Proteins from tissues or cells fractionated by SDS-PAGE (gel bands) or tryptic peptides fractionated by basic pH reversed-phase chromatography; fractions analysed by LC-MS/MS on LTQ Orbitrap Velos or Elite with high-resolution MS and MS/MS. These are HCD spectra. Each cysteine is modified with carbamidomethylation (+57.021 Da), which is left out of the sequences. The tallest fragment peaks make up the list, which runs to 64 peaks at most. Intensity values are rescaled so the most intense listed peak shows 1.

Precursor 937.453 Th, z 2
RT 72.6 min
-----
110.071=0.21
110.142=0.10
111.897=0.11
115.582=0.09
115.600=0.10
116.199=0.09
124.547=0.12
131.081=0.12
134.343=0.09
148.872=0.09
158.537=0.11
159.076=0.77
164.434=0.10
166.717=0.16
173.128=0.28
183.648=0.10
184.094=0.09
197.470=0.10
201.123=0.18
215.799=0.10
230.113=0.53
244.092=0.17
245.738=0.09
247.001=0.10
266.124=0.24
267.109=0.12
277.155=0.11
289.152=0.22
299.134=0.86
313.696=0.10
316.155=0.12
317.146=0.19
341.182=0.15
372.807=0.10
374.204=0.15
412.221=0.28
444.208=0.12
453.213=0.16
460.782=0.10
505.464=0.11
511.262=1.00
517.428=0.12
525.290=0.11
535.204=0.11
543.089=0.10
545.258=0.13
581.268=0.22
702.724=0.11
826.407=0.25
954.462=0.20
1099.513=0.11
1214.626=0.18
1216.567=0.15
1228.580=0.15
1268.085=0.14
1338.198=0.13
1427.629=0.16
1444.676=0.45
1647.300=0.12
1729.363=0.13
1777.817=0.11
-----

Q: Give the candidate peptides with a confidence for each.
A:
1) TGASIDDFIQSVEHQNI - 0.99

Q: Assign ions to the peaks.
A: [(511.262, "y4"), (299.134, "b4-18"), (159.076, "b2"), (230.113, "b3"), (1444.676, "y12"), (173.128, "int SI-28"), (412.221, "b5-18"), (826.407, "y7"), (266.124, "int HQ"), (289.152, "a4"), (110.071, "imm. H"), (954.462, "y8"), (317.146, "b4"), (201.123, "int SI"), (1214.626, "y10"), (1427.629, "y12-17"), (453.213, "int SVEH"), (374.204, "y3"), (545.258, "b6"), (131.081, "a2"), (267.109, "int EH"), (444.208, "int QSVE")]

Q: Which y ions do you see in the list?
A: y3, y4, y7, y8, y10 and y12.

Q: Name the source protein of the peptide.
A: ABC-type organic anion transporter ABCA8 (ABCA8, O94911), residues 921 to 937.

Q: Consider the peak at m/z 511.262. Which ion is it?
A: The peak at m/z 511.262 is y4: the last 4 residues (HQNI), charge 1+.